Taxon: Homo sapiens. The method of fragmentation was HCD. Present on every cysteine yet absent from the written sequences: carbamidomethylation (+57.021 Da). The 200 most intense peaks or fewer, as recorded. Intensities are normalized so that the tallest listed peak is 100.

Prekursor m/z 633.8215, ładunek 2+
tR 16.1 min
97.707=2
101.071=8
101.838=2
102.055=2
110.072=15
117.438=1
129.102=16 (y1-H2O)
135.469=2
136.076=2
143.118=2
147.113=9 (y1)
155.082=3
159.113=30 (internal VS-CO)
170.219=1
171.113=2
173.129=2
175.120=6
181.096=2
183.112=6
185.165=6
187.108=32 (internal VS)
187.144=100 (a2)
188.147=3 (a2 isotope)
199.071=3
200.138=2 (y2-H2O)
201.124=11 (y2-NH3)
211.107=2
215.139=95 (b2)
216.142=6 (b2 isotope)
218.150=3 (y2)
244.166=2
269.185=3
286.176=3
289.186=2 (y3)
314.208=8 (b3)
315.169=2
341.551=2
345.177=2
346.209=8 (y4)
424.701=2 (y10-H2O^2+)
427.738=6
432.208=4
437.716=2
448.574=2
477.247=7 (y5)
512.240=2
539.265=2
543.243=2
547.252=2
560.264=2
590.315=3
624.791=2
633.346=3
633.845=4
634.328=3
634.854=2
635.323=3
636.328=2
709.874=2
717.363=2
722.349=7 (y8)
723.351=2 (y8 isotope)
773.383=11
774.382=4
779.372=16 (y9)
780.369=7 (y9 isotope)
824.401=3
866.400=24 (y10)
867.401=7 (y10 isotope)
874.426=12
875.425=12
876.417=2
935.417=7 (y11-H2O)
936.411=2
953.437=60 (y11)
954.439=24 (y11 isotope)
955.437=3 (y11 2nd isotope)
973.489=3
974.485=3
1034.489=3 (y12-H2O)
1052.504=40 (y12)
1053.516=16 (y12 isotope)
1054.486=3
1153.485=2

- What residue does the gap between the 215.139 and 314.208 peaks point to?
  The peaks are 99.069 apart, matching valine (V) with residue mass 99.068.

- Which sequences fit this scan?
  TLVSSGSGTMGAAK
Match probability: 0.99
Next best: none

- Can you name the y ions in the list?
  y1, y2, y3, y4, y5, y8, y9, y10, y11 and y12.

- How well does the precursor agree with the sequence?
  Using the theoretical m/z of 633.8216, one obtains an error of -0.1 ppm.